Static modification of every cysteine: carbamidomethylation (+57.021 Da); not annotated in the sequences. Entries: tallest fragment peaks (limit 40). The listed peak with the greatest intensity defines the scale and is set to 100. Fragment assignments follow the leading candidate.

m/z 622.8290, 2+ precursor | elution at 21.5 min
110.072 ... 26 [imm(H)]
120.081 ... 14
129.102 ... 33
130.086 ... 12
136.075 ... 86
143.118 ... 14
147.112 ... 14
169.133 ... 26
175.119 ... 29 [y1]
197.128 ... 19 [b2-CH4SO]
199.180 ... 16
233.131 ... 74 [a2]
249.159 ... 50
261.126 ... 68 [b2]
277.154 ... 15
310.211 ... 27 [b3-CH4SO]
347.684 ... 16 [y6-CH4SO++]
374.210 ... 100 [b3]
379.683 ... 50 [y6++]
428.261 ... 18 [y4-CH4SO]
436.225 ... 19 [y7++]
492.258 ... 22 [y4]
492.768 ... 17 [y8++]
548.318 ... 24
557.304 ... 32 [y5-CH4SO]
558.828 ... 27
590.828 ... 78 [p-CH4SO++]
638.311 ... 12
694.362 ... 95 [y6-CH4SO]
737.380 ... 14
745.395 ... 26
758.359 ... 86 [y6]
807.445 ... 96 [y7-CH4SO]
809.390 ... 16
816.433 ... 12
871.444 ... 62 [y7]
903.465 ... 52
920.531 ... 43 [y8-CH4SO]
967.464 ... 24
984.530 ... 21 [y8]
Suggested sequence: M[+15.9949]LIIHEIM[+15.9949]GR (prob. 99%)
PTMs: oxidation on M1 and oxidation on M8 | Elemental formula: C53H93N15O15S2 | Theoretical neutral mass: 1243.6417 Da | Explained intensity: 67% | Neutral mass: 1243.643 Da | Residues the ladder does not order: M1-L2, H5-E6, I7-G9

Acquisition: Sample details: organism: Homo sapiens; material: ancient dental calculus; protein fraction: insoluble (GuHCl). Protein digestion was performed with trypsin.